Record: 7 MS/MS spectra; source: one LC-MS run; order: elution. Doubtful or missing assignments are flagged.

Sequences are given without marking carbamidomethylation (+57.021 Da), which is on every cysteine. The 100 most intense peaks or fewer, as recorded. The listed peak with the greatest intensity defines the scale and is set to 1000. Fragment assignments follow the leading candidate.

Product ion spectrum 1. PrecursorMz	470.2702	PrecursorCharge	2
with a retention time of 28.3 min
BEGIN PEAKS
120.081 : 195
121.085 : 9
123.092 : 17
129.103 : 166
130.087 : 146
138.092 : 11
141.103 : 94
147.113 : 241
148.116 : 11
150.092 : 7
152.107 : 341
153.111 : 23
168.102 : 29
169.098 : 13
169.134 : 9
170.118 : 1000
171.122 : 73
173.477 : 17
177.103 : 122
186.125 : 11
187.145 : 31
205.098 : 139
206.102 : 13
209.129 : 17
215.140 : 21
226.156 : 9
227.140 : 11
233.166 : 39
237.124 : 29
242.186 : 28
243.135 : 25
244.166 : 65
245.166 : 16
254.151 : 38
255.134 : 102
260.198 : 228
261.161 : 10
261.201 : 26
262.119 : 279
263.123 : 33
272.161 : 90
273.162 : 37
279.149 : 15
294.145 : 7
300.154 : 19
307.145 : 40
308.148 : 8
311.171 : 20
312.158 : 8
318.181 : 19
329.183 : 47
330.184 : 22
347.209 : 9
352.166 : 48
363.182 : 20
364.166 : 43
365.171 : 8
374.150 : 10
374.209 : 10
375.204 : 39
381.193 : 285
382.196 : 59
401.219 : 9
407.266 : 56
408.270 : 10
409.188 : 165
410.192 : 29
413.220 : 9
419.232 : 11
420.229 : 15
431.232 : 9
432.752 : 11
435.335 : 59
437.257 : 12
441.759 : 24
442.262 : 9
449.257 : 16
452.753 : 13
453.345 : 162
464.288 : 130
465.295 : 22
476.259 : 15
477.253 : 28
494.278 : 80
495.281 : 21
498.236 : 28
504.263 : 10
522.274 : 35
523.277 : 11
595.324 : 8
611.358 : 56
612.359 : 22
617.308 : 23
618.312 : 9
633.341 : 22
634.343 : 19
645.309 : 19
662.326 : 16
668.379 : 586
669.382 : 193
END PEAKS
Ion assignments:
147.113  y1 +K
260.198  y2 +I
407.266  y3 +F
464.288  y4 +G
611.358  y5 +F
668.379  y6 +G
441.759  y7²⁺ +K[+86.0368]
272.161  b2 +GK[+86.0368]
329.183  b3 +G
129.103  y1-H2O
130.087  y1-NH3
242.186  y2-H2O
254.151  b2-H2O
255.134  b2-NH3
311.171  b3-H2O
312.158  b3-NH3
662.326  b6-H2O
244.166  a2
262.119  internal GFG
318.181  internal GFI
352.166  internal FGF
409.188  internal GFGF
419.232  internal K[+86.0368]GF
120.081  immonium F
121.085  immonium F M+1
148.116  y1 M+1
261.201  y2 M+1
263.123  internal GFG M+1
273.162  b2 M+1
330.184  b3 M+1
408.270  y3 M+1
410.192  internal GFGF M+1
442.262  y7²⁺ M+1
465.295  y4 M+1
612.359  y5 M+1
669.382  y6 M+1
Best hit: GK[+86.0368]GFGFIK
Certainty: good, 90%
Modifications: hydroxyisobutyrylation on K2
Calculated monoisotopic mass: 938.5226 Da
Error: +3.5 ppm
Cleavages seen: 7 of 7
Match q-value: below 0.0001
Order not fixed by the main ion series: none

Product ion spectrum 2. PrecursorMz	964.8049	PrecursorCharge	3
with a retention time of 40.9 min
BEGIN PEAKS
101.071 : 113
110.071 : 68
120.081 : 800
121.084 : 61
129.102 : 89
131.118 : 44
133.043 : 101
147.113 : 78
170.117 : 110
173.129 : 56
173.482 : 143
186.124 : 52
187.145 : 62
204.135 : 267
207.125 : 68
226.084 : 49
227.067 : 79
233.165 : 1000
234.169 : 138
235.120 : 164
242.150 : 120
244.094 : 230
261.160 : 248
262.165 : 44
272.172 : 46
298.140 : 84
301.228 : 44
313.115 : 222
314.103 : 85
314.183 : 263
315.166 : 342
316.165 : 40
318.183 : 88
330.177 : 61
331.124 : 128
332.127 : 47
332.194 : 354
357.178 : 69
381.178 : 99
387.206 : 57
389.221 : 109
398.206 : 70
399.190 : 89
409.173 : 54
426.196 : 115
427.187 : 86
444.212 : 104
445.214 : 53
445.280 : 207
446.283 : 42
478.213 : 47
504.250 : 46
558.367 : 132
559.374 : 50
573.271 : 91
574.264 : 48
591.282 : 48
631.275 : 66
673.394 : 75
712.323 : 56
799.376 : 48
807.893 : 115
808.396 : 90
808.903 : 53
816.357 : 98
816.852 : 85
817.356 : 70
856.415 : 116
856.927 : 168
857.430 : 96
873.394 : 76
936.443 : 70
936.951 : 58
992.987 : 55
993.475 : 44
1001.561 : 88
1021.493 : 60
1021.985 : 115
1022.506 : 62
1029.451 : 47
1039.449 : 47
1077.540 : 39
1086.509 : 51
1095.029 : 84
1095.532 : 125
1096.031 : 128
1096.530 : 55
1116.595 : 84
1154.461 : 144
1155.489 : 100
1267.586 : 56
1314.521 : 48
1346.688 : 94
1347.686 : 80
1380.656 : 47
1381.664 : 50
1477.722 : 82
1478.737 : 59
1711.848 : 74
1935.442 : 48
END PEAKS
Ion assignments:
147.113  y1 +K
204.135  y2 +G
332.194  y3 +Q
445.280  y4 +I
558.367  y5 +L
673.394  y6 +D
1001.561  y8 +NK[+86.0368]
1116.595  y9 +D
1346.688  y11 +TE
1477.722  y12 +M
807.893  y13²⁺ +H
1711.848  y14 +P
856.415  y14²⁺
936.443  y15²⁺ +C
992.987  y16²⁺ +L
1021.493  y17²⁺ +G
1095.029  y18²⁺ +F
261.160  b2 +FI
389.221  b3 +Q
504.250  b4 +D
591.282  b5 +S
129.102  y1-H2O
186.124  y2-H2O
314.183  y3-H2O
315.166  y3-NH3
799.376  y13-NH3²⁺
1086.509  y18-NH3²⁺
573.271  b5-H2O
574.264  b5-NH3
233.165  a2
207.125  internal PH-CO
235.120  internal PH
242.150  internal IQ
244.094  internal QD
318.183  internal IFG
357.178  internal IQD
444.212  internal DNK[+86.0368]
478.213  internal FGLC
101.071  immonium Q
110.071  immonium H
120.081  immonium F
133.043  immonium C(cam)
121.084  immonium F M+1
234.169  a2 M+1
262.165  b2 M+1
445.214  internal DNK[+86.0368] M+1
446.283  y4 M+1
559.374  y5 M+1
808.396  y13²⁺ M+1
808.903  y13²⁺ M+2
936.951  y15²⁺ M+1
1095.532  y18²⁺ M+1
1096.031  y18²⁺ M+2
1096.530  y18²⁺ M+3
1347.686  y11 M+1
1478.737  y12 M+1
Best hit: FIQDSIFGLCPHMTEDNK[+86.0368]DLIQGK
Certainty: good, 90%
Modifications: hydroxyisobutyrylation on K18
Calculated monoisotopic mass: 2891.3834 Da
Error: +3.3 ppm
Cleavages seen: 20 of 23
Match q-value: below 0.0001
Order not fixed by the main ion series: F1-I2, T14-E15, N17-K18

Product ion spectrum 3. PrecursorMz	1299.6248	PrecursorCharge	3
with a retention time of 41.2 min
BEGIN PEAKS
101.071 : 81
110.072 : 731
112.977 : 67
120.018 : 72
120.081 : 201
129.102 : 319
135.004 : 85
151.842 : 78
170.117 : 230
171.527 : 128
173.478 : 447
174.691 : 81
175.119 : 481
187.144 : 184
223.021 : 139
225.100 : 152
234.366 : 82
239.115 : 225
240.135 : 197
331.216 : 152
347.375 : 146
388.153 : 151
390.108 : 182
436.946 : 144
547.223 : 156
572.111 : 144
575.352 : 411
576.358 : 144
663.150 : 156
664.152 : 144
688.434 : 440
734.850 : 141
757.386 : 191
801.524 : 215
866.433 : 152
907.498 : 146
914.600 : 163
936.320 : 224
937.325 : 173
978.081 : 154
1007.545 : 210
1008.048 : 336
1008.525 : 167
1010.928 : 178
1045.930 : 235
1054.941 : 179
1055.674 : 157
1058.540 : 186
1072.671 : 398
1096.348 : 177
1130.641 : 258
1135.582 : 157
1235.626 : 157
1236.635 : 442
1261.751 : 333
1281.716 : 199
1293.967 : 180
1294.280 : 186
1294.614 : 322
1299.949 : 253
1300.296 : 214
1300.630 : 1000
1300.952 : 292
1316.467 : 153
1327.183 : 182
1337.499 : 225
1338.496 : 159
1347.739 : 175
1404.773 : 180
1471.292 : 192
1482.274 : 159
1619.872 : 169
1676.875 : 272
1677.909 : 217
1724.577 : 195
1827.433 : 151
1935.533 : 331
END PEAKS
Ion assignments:
175.119  y1 +R
575.352  y4 +SK[+86.0368]V
688.434  y5 +I
801.524  y6 +L
914.600  y7 +L
1072.671  y9 +GT
1347.739  y12 +SGM
1404.773  y13 +G
1619.872  y16 +GGT
1676.875  y17 +G
1007.545  y20²⁺ +HSL
547.223  b4
936.320  b7 +NCD
1096.348  b8 +C
1337.499  b10 +LQ
1010.928  b16²⁺
240.135  b2-H2O
1045.930  b17-NH3²⁺
1293.967  precursor-NH3³⁺
390.108  internal NCD
101.071  immonium Q
110.072  immonium H
120.081  immonium F
576.358  y4 M+1
937.325  b7 M+1
1008.048  y20²⁺ M+1
1338.496  b10 M+1
Best hit: KECENCDCLQGFQLTHSLGGGTGSGMGTLLISK[+86.0368]VR
Certainty: tentative, 40%

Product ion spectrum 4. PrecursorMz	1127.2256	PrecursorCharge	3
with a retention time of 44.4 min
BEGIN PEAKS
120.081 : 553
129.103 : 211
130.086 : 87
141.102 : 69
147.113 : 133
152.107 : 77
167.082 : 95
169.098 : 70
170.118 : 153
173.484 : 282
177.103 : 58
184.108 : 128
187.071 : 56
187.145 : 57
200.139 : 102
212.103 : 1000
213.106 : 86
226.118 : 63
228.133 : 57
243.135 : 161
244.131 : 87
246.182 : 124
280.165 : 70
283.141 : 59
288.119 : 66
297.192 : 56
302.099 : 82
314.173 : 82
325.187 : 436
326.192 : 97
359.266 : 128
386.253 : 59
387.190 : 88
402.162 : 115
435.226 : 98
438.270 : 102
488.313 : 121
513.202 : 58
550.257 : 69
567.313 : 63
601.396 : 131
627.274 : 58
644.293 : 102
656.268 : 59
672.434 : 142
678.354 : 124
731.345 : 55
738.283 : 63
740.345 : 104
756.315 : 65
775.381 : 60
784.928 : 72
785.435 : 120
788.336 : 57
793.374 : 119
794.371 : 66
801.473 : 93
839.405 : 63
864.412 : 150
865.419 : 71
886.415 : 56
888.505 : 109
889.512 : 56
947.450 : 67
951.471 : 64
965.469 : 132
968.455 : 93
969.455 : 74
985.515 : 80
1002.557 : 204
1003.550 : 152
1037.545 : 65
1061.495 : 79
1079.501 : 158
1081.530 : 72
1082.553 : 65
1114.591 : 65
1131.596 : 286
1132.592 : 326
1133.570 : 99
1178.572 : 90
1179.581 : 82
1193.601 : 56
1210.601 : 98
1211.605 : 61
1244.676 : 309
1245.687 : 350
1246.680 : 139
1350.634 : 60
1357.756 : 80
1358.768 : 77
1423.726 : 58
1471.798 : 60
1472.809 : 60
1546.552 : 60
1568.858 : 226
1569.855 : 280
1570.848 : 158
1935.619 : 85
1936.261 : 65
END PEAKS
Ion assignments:
147.113  y1 +K
246.182  y2 +V
359.266  y3 +L
488.313  y4 +E
601.396  y5 +L
672.434  y6 +A
801.473  y7 +E
888.505  y8 +S
1002.557  y9 +N
1131.596  y10 +E
1244.676  y11 +L
1357.756  y12 +I
1471.798  y13 +N
1568.858  y14 +P
784.928  y14²⁺
244.131  b2 +DK
678.354  b5 +YGK[+86.0368]
793.374  b6 +D
864.412  b7 +A
965.469  b8 +T
1079.501  b9 +N
1178.572  b10 +V
1350.634  b12 +GD
740.345  b13²⁺ +E
129.103  y1-H2O
130.086  y1-NH3
985.515  y9-NH3
226.118  b2-H2O
947.450  b8-H2O
1061.495  b9-H2O
788.336  b15-H2O²⁺
283.141  internal APN
288.119  internal DAT
302.099  internal GDE
314.173  internal EAL
325.187  internal PNI
387.190  internal GK[+86.0368]D
402.162  internal DATN
435.226  internal YGK[+86.0368]
438.270  internal PNIL
567.313  internal PNILE
120.081  immonium F
326.192  internal PNI M+1
785.435  y14²⁺ M+1
794.371  b6 M+1
865.419  b7 M+1
889.512  y8 M+1
1132.592  y10 M+1
1179.581  b10 M+1
1245.687  y11 M+1
1246.680  y11 M+2
1358.768  y12 M+1
1472.809  y13 M+1
1569.855  y14 M+1
1570.848  y14 M+2
Best hit: DKYGK[+86.0368]DATNVGDEGGFAPNILENSEALELVK
Certainty: fair, 65%
Other possibilities: DK[+86.0368]YGKDATNVGDEGGFAPNILENSEALELVK [speculative, 25%]

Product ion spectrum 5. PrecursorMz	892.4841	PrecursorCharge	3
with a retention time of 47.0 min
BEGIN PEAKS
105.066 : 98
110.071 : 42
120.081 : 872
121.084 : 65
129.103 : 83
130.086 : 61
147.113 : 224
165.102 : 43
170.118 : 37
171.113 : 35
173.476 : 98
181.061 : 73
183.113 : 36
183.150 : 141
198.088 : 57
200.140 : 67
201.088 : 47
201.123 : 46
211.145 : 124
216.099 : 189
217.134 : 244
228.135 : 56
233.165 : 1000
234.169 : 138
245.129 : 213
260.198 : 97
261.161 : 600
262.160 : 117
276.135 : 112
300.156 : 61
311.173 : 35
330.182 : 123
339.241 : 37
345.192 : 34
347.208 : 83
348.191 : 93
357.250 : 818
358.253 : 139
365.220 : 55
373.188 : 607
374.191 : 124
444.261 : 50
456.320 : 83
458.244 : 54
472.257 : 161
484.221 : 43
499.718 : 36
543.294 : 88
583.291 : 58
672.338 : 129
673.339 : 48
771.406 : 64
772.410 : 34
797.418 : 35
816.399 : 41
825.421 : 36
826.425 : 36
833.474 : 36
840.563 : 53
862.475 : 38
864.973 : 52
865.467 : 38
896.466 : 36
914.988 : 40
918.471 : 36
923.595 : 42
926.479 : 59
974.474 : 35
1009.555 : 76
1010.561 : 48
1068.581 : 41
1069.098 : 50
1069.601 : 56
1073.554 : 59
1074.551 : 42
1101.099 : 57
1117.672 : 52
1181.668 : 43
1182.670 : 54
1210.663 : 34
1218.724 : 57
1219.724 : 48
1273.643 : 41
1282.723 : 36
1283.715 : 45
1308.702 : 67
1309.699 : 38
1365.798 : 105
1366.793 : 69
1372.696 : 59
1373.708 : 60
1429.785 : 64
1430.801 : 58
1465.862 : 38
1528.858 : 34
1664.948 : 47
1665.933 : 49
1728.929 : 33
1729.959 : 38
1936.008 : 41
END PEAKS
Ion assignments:
147.113  y1 +K
260.198  y2 +L
357.250  y3 +P
456.320  y4 +V
840.563  y7 +GK[+86.0368]L
1181.668  y10 +GHM[+15.9949]
1282.723  y11 +T
1429.785  y12 +F
1528.858  y13 +V
1728.929  y15 +AE
864.973  y15²⁺
261.161  b2 +FL
348.191  b3 +S
129.103  y1-H2O
130.086  y1-NH3
339.241  y3-H2O
923.595  y8-CH4SO
1117.672  y10-CH4SO
1218.724  y11-CH4SO
1365.798  y12-CH4SO
1664.948  y15-CH4SO
330.182  b3-H2O
458.244  b4-H2O
233.165  a2
171.113  internal VA
183.113  internal LS-H2O
183.150  internal PL-CO
198.088  internal SQ-H2O
200.140  internal QV-CO
201.088  internal AE
201.123  internal LS
211.145  internal PL
216.099  internal SQ
217.134  internal PF-CO
228.135  internal QV
245.129  internal PF
276.135  internal FQ
300.156  internal VAE
373.188  internal QPF
472.257  internal PFQV
543.294  internal PFQVA
672.338  internal PFQVAE
110.071  immonium H
120.081  immonium F
121.084  immonium F M+1
234.169  a2 M+1
358.253  y3 M+1
374.191  internal QPF M+1
673.339  internal PFQVAE M+1
865.467  y15²⁺ M+1
1182.670  y10 M+1
1219.724  y11-CH4SO M+1
1366.793  y12-CH4SO M+1
Best hit: FLSQPFQVAEVFTGHM[+15.9949]GK[+86.0368]LVPLK
Certainty: good, 85%
Modifications: oxidation on M16 and hydroxyisobutyrylation on K18
Calculated monoisotopic mass: 2674.4193 Da
Error: +4.2 ppm
Cleavages seen: 12 of 22
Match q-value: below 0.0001
Order not fixed by the main ion series: F1-L2, Q4-V8, A9-E10, G14-M16, G17-L19

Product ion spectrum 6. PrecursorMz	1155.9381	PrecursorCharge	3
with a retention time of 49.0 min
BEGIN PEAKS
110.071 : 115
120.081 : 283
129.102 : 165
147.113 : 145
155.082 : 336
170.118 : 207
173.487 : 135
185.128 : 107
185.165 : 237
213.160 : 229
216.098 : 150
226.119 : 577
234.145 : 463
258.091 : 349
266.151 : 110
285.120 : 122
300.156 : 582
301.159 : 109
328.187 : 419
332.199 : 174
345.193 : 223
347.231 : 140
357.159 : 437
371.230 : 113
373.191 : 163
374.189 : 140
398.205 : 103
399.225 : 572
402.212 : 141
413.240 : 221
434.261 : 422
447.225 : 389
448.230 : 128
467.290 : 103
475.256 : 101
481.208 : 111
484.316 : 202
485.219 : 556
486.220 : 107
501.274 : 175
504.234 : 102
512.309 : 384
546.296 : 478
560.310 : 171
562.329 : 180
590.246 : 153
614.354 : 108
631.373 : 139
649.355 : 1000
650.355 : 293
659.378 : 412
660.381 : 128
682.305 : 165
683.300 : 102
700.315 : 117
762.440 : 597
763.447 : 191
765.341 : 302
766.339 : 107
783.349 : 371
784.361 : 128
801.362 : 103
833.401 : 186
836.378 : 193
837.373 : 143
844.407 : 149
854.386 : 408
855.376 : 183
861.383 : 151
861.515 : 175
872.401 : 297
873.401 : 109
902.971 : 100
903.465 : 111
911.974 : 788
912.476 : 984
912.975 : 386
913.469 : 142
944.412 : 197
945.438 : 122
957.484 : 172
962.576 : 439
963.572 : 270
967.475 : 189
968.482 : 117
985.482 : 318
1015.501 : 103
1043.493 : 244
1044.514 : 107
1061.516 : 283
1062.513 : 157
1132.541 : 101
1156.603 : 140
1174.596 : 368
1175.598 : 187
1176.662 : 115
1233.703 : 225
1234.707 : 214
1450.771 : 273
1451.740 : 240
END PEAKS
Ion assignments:
147.113  y1 +K
234.145  y2 +S
347.231  y3 +L
434.261  y4 +S
562.329  y5 +Q
649.355  y6 +S
762.440  y7 +I
861.515  y8 +V
1233.703  y11 +GK[+86.0368]T
1450.771  y13 +GC
911.974  y17²⁺
213.160  b2 +VL
328.187  b3 +D
399.225  b4 +A
512.309  b5 +L
659.378  b6 +F
129.102  y1-H2O
902.971  y17-H2O²⁺
185.165  a2
371.230  a4
484.316  a5
216.098  internal GGT
226.119  internal PGA
300.156  internal LDA
332.199  internal ALF
357.159  internal PCV
373.191  internal PGAF
413.240  internal LDAL
447.225  internal DALF
485.219  internal PCVQ
120.081  immonium F
301.159  internal LDA M+1
448.230  internal DALF M+1
486.220  internal PCVQ M+1
650.355  y6 M+1
660.381  b6 M+1
763.447  y7 M+1
903.465  y17-H2O²⁺ M+1
912.476  y17²⁺ M+1
912.975  y17²⁺ M+2
913.469  y17²⁺ M+3
1234.707  y11 M+1
Best hit: VLDALFPCVQGGTTAIPGAFGCGK[+86.0368]TVISQSLSK
Certainty: good, 85%
Modifications: hydroxyisobutyrylation on K24
Calculated monoisotopic mass: 3464.7684 Da
Error: +7.0 ppm
Cleavages seen: 16 of 32
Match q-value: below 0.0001
Order not fixed by the main ion series: V1-L2, P7-I16, P17-F20, G21-C22, G23-T25

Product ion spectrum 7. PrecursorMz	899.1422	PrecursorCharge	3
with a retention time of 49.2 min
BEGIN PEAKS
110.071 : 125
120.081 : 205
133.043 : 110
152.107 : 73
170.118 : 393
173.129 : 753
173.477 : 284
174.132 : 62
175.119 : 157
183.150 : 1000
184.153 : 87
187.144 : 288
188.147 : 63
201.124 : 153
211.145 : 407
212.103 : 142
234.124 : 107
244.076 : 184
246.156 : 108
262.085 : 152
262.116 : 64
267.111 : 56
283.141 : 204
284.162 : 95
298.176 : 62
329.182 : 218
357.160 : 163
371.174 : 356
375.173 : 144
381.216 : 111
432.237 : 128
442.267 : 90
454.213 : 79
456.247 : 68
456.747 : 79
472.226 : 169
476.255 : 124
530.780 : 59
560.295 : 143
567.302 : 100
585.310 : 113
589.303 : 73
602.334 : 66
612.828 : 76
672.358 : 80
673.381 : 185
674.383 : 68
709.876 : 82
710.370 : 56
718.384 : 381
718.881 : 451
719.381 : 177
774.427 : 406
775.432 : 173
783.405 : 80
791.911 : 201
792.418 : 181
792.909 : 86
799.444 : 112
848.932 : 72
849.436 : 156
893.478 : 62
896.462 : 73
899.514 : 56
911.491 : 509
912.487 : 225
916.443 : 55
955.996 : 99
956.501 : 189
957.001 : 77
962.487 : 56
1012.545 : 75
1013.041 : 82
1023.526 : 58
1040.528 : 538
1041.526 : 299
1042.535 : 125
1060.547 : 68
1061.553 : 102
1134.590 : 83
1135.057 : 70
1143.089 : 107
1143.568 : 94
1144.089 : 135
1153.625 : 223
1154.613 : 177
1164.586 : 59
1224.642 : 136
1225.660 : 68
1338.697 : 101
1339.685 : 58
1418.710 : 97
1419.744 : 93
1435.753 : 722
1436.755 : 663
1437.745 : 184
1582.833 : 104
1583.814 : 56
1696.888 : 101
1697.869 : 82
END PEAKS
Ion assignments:
175.119  y1 +R
246.156  y2 +A
432.237  y3 +W
560.295  y4 +Q
673.381  y5 +L
774.427  y6 +T
911.491  y7 +H
456.247  y7²⁺
1040.528  y8 +E
1153.625  y9 +I
1224.642  y10 +A
612.828  y10²⁺
1338.697  y11 +N
1435.753  y12 +P
718.384  y12²⁺
1582.833  y13 +F
791.911  y13²⁺
1696.888  y14 +N
848.932  y14²⁺
955.996  y15²⁺ +K[+86.0368]
1012.545  y16²⁺ +L
1143.089  y18²⁺ +CT
201.124  b2 +SI
298.176  b3 +P
1418.710  y12-NH3
709.876  y12-NH3²⁺
783.405  y13-NH3²⁺
173.129  a2
893.478  precursor-NH3³⁺
183.150  internal IP-CO
211.145  internal IP
212.103  internal PN
244.076  internal CT-H2O
262.085  internal CT
267.111  internal EH
283.141  internal PNA
329.182  internal K[+86.0368]N
357.160  internal ICT-H2O
371.174  internal PIC
375.173  internal ICT
442.267  internal LK[+86.0368]N
472.226  internal PICT
476.255  internal K[+86.0368]NF
585.310  internal PICTL
589.303  internal CTLK[+86.0368]
799.444  internal PICTLK[+86.0368]
110.071  immonium H
120.081  immonium F
133.043  immonium C(cam)
174.132  a2 M+1
184.153  internal IP-CO M+1
456.747  y7²⁺ M+1
674.383  y5 M+1
718.881  y12²⁺ M+1
719.381  y12²⁺ M+2
775.432  y6 M+1
792.418  y13²⁺ M+1
912.487  y7 M+1
956.501  y15²⁺ M+1
957.001  y15²⁺ M+2
1013.041  y16²⁺ M+1
1041.526  y8 M+1
1042.535  y8 M+2
1436.755  y12 M+1
Best hit: SIPICTLK[+86.0368]NFPNAIEHTLQWAR
Certainty: good, 90%
Modifications: hydroxyisobutyrylation on K8
Calculated monoisotopic mass: 2694.3952 Da
Error: +3.6 ppm
Cleavages seen: 19 of 21
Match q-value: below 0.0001
Order not fixed by the main ion series: S1-I2, C5-T6

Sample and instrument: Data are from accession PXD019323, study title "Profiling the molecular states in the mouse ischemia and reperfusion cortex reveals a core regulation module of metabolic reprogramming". This sample is of Mus musculus origin. The protease here was trypsin. Data were collected with HCD fragmentation on Q Exactive Plus.